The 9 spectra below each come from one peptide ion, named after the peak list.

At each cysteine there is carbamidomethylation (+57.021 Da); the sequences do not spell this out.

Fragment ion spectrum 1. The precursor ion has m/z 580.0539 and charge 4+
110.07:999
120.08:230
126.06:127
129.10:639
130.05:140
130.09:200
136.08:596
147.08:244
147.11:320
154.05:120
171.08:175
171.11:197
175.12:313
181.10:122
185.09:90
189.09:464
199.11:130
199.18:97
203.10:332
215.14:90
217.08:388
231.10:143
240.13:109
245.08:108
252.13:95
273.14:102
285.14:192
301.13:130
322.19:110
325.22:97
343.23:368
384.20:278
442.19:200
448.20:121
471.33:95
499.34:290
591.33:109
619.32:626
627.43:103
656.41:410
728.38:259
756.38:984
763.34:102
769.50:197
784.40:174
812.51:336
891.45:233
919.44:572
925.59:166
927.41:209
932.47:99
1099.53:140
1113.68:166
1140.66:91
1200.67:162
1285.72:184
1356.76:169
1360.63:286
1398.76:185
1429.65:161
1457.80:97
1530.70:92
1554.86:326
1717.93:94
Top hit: SEVFHYPTAGDSTLGQKPVKR
Estimated probability: 99%
Elemental formula: C103H161N29O32
Interpreted peaks: immonium H (110.07), immonium Y (136.08), a2 (189.09), b2 (217.08), y7 (812.51), y15 (1554.86), y1 (175.12), y4 (499.34), int VFH (384.20), immonium F (120.08), int PTAGD (442.19), y12 (1285.72), y13 (1356.76), y8 (925.59), y10 (1113.68), int FHY (448.20), y5 (627.43), b6 (763.34), int KPV (325.22), y14 (1457.80), y16 (1717.93)

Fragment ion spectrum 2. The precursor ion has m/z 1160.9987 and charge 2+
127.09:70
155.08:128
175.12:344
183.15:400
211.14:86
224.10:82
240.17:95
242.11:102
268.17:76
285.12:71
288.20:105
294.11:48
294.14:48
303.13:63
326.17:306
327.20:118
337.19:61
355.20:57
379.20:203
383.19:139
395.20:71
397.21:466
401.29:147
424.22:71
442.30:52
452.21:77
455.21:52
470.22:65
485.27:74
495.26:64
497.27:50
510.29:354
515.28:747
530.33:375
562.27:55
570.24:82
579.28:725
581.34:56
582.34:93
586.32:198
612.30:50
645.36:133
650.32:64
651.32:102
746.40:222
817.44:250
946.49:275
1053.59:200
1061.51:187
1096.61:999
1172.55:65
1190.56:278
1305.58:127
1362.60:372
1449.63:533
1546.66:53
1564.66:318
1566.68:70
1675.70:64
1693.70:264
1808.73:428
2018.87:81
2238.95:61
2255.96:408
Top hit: ASSGPIDEDSGDEDEATDELIR
Estimated probability: 99%
Elemental formula: C92H145N25O45
Interpreted peaks: y13 (1449.63), y16 (1808.73), y4 (530.33), y12 (1362.60), y1 (175.12), y14 (1564.66), int PID (326.17), y10 (1190.56), y8 (946.49), y15 (1693.70), y7 (817.44), y6 (746.40), y9 (1061.51), y3 (401.29), int GPID (383.19), y5 (645.36), y11 (1305.58), y2 (288.20), int SGP (242.11), int SGP-H2O (224.10), int PIDED (570.24), y18 (2018.87), int GPI (268.17), b4-H2O (285.12), y10-H2O (1172.55), b6-H2O (495.26), y15-H2O (1675.70), b4 (303.13), int SGPI (355.20), y14-H2O (1546.66), int PIDE (455.21)

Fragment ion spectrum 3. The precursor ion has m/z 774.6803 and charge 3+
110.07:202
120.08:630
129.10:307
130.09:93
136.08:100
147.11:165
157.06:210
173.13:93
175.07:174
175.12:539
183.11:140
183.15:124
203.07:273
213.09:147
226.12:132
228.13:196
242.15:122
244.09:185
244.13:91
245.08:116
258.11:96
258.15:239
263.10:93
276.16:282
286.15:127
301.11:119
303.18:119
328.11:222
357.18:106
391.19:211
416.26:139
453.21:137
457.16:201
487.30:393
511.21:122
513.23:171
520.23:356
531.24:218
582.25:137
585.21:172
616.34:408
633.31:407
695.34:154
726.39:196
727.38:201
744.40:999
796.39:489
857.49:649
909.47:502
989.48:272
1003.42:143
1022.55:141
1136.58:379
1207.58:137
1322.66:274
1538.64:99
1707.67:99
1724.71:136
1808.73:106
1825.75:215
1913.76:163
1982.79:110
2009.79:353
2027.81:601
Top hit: DKEGTPDDEQAFDQLIEDEK
Estimated probability: 90%
Elemental formula: C97H148N24O42
Interpreted peaks: immonium F (120.08), y5 (633.31), y4 (520.23), y1-H2O (129.10), y2 (276.16), y8 (989.48), y2-H2O (258.15), int PDD (328.11), b5 (531.24), y3 (391.19), int PDDE (457.16), int PDDEQ (585.21), b5-H2O (513.23), y1 (147.11), y10 (1207.58), b2-H2O (226.12), int DQL (357.18), y1-NH3 (130.09), b2 (244.13)

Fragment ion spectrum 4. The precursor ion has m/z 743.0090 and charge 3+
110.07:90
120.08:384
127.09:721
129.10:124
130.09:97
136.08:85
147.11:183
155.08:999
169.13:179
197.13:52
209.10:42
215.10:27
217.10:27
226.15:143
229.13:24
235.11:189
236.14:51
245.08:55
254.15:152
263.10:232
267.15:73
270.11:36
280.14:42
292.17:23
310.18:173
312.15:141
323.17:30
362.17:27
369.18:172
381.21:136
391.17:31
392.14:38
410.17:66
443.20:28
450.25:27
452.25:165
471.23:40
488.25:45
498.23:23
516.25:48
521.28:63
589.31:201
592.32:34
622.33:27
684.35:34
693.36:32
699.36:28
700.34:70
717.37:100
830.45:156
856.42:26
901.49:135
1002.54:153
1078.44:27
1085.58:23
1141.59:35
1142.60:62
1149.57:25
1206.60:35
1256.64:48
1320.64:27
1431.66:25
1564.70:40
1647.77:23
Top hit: GPVDFFDENGM[+15.9949]TALQHAAYK
Estimated probability: 99%
Elemental formula: C99H143N25O32S; Protein's organism: Spodoptera frugiperda
Interpreted peaks: b2 (155.08), a2 (127.09), immonium F (120.08), int DF (263.10), y5 (589.31), int AY (235.11), y1 (147.11), int PV-CO (169.13), y2 (310.18), b4 (369.18), y4 (452.25), y7 (830.45), y9 (1002.54), b3 (254.15), a3 (226.15), int PVD (312.15), y3 (381.21), y8 (901.49), y1-H2O (129.10), y6 (717.37), y1-NH3 (130.09), immonium H (110.07), immonium Y (136.08), y6-NH3 (700.34), int DFF (410.17), y11-CH4SO (1142.60), int DE (245.08), int PV (197.13), b3-H2O (236.14), y12-CH4SO (1256.64), b5 (516.25), a5 (488.25), int HA (209.10), int HAA (280.14), y14 (1564.70), int FDE (392.14), y11 (1206.60), int HAAY (443.20), b10 (1078.44), int VDF (362.17), int VD (215.10), y12 (1320.64), int ALQH (450.25), y13-H2O (1431.66), y10 (1149.57), y2-H2O (292.17), y10-CH4SO (1085.58), b5-H2O (498.23), y15-CH4SO (1647.77)

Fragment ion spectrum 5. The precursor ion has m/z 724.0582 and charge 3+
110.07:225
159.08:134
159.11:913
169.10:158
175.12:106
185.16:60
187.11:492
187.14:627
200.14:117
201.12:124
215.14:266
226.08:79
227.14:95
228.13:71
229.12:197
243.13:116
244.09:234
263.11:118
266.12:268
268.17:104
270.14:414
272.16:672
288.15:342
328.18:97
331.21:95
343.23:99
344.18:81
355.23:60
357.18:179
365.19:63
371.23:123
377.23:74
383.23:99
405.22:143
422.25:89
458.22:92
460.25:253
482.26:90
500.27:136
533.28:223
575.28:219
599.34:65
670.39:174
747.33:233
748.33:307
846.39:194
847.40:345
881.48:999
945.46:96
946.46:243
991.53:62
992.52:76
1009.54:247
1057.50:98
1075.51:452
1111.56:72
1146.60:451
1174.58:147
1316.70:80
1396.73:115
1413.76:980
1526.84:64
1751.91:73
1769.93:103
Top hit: SVTIENIPAVHQPNPISTPR
Estimated probability: 99%
Elemental formula: C95H156N28O30
Interpreted peaks: y8 (881.48), y13 (1413.76), a2 (159.11), int TI-CO (187.14), b2 (187.11), y10 (1146.60), b3-H2O (270.14), b3 (288.15), int HQ (266.12), int TI (215.14), y4 (460.25), y9 (1009.54), int EN (244.09), immonium H (110.07), int PAVHQ (533.28), int IEN (357.18), y6 (670.39), b2-H2O (169.10), int PAVH (405.22), int VT (201.12), int NI-CO (200.14), int IE (243.13), y13-NH3 (1396.73), y1 (175.12), int PAV (268.17), y16 (1769.93), b4-H2O (383.23), int TIEN (458.22), int TIE (344.18), y12 (1316.70), int EN-H2O (226.08), y16-H2O (1751.91), int NI (228.13), y14 (1526.84), int VHQ (365.19), y9-H2O (991.53)

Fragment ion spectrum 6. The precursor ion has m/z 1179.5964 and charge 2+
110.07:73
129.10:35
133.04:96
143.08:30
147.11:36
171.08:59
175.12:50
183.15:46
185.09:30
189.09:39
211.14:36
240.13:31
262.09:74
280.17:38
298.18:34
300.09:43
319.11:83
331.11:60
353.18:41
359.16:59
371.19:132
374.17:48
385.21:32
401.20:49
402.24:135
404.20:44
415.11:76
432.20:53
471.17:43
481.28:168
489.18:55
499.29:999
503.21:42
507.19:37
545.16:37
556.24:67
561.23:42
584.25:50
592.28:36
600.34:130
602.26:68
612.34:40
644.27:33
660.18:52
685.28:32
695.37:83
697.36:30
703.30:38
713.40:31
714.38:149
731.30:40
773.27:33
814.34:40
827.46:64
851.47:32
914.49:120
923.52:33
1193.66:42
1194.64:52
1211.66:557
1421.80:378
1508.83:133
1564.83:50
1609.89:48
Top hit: STCTGLETSPIPSLSINTPPGTK
Estimated probability: 99%
Elemental formula: C100H168N26O37S
Interpreted peaks: y5 (499.29), y12 (1211.66), y14 (1421.80), y5-H2O (481.28), y7 (714.38), y4 (402.24), y15 (1508.83), y6 (600.34), y9 (914.49), immonium C(cam) (133.04), int CTG (319.11), int TC (262.09), b6-H2O (602.26), y8 (827.46), b3-H2O (331.11), b2-H2O (171.08), b5-H2O (489.18), y12-NH3 (1194.64), int TGLE (401.20), y16 (1609.89), int PI-CO (183.15), y12-H2O (1193.66), int TPPG (353.18), int PSLSIN (612.34), b7-H2O (731.30), b2 (189.09), int SPI-H2O (280.17), b5 (507.19), y1 (147.11), int PI (211.14), y1-H2O (129.10), int SPI (298.18), y4-NH3 (385.21), int SP (185.09)

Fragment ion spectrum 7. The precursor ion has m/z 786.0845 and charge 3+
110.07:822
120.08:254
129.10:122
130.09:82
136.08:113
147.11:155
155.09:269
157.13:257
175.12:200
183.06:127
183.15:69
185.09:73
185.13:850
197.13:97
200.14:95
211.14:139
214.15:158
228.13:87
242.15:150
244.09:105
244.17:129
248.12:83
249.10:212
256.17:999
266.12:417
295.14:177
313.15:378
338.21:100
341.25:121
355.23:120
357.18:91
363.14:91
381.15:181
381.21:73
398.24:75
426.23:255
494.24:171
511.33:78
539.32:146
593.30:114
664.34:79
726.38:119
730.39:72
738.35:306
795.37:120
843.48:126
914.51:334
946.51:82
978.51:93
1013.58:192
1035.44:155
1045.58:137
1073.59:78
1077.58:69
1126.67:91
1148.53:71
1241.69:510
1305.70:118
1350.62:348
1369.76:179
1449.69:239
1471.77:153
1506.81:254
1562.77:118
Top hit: IAALPSQLLVTTICHPMEYAK
Estimated probability: 99%
Elemental formula: C106H174N26O30S2
Interpreted peaks: b3 (256.17), b2 (185.13), immonium H (110.07), int PSQ (313.15), y11 (1350.62), y6 (738.35), a2 (157.13), int LPSQ (426.23), y12 (1449.69), int PSQ-H2O (295.14), y1 (147.11), y8 (1035.44), int PSQLL (539.32), y1-H2O (129.10), int QLL (355.23), y13 (1562.77), immonium Y (136.08), y2-H2O (200.14), y1-NH3 (130.09), y3 (381.21), y9 (1148.53)

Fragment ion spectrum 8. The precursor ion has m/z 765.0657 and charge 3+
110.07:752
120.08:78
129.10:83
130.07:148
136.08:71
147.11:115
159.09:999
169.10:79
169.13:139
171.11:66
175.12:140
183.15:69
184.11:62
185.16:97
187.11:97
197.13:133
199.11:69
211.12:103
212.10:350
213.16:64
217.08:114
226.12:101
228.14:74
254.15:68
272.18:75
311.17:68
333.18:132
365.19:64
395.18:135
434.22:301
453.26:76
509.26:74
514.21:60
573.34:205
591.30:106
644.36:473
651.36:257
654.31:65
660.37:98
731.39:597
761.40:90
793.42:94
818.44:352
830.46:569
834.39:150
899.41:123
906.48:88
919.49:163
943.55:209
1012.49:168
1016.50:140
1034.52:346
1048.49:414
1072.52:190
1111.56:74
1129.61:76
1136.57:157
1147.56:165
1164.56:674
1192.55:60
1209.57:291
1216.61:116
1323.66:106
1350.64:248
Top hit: ARPQPTPASEEWLVSPITGEK
Estimated probability: 99%
Elemental formula: C102H161N27O33
Interpreted peaks: immonium W (159.09), b11 (1164.56), y7 (731.39), y8 (830.46), y6 (644.36), y4 (434.22), b6 (651.36), b12 (1350.64), y9 (943.55), a11 (1136.57), y3 (333.18), y1 (147.11), int SE (217.08), b2-NH3 (211.12), int PQ (226.12), int VS (187.11), int LV-CO (185.16), b9 (906.48), y1-H2O (129.10), int PA (169.10), b4 (453.26), b2 (228.14), b10-H2O 2+ (509.26), int PT (199.11), int PT-CO (171.11), int LV (213.16), int PASEE (514.21)

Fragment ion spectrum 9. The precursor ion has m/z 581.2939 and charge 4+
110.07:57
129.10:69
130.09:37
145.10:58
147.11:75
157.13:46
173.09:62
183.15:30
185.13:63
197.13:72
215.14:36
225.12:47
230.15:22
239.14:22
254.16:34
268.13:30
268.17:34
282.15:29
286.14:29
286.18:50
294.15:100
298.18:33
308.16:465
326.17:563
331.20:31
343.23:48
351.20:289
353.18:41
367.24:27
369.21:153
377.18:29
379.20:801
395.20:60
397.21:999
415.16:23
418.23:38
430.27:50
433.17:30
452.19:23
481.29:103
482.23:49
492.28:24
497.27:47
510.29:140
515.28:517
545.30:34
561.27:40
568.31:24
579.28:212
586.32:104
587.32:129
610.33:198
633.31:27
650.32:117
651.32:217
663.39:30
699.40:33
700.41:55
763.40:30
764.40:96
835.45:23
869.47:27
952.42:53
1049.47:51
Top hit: RPLNEVNTNDHVAM[+15.9949]AVDSPVK
Estimated probability: 90%
Elemental formula: C97H160N30O34S
Interpreted peaks: b5 (610.33), b4 (481.29), y1 (147.11), y1-H2O (129.10), immonium H (110.07), y4 (430.27), y3 (343.23), y1-NH3 (130.09), y5 (545.30), b2 (254.16), y9-CH4SO (869.47), b3 (367.24)

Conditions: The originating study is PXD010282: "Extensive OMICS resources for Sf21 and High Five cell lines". Organisms in this study: Spodoptera frugiperda and Trichoplusia ni. The protease used was trypsin. The software merged each recognised isotope cluster into one peak at charge 1.